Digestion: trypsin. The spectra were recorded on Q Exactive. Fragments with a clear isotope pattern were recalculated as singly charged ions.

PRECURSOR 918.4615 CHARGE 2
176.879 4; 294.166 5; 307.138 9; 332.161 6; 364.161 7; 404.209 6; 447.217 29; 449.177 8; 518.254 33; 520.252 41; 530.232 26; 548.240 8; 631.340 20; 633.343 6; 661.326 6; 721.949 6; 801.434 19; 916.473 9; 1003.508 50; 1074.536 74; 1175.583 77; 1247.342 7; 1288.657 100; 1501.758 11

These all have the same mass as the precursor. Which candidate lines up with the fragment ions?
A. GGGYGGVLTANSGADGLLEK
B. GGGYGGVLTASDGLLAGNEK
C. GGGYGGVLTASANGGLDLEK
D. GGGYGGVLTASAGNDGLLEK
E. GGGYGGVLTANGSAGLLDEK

GGGYGGVLTASDGLLAGNEK, candidate B.

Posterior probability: 0.99
Labelled peaks: 447.217 [y4], 449.177 [b6], 518.254 [y5], 520.252 [a7], 530.232 [b7-H2O], 548.240 [b7], 631.340 [y6], 661.326 [b8], 801.434 [y8], 916.473 [y9], 1003.508 [y10], 1074.536 [y11], 1175.583 [y12], 1288.657 [y13], 1501.758 [y16]